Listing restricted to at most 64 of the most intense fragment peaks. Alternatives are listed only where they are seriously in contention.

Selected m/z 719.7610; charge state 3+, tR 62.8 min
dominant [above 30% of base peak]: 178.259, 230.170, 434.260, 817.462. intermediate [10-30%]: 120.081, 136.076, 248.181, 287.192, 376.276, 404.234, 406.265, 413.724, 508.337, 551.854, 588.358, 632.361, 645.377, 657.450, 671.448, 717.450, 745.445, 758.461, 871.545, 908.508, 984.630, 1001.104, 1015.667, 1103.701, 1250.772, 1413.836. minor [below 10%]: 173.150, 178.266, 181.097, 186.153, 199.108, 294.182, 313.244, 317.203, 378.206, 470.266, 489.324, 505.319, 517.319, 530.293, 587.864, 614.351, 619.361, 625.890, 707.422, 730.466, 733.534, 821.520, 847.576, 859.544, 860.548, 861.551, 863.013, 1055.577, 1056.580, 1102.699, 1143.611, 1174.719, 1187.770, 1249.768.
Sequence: [+229.1629]-GFPTIYFSPANK[+229.1629]K[+229.1629], probability 0.99
Modifications: a TMT 6/10/11-plex tag on the N-terminus, a TMT 6/10/11-plex tag on K12 and a TMT 6/10/11-plex tag on K13
Chemical formula: C95[13C]12H164N19[15N]3O24
Monoisotopic mass: 2156.2602 Da
Error: +0.4 ppm
Explained intensity: 49%
Backbone bonds with an ion: 10 of 12
Observed mass: 2156.261 Da
Residues the ladder does not order: P3-T4, P9-A10
Annotated peaks: 376.276 [y1], 733.534 [y2], 847.576 [y3], 1015.667 [y5], 508.337 [y5^2], 1102.699 [y6], 551.854 [y6^2], 1249.768 [y7], 287.192 [b1], 434.260 [b2], 632.361 [b4], 745.445 [b5], 908.508 [b6], 1055.577 [b7], 614.351 [b4-H2O], 406.265 [a2], 717.450 [a5], 378.206 [internal-TIY], 120.081 [imm F], 136.076 [imm Y], 230.170 [cleaved tag], 1103.701 [y6 isotope], 1250.772 [y7 isotope]
Probably mixed in: [+229.1629]-SSIAGLLLK[+229.1629]PTNEK[+229.1629]/3 at m/z 720.12, with 404.234 [b2], 505.319 [y2], 517.319 [b3], 588.358 [b4], 619.361 [y3], 645.377 [b5], 758.461 [b6], 817.462 [y5], 871.545 [b7], 984.630 [b8], 1174.719 [y6]

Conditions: Organism: Cricetulus griseus. Experimental condition: tmt channels: CHO-K1-IgG cells, CHL-YN-IgG cells, lung tissue (triplicates); fraction: 23. Proteins were cut into peptides with trypsin. Data were collected with HCD fragmentation on Orbitrap Fusion Lumos.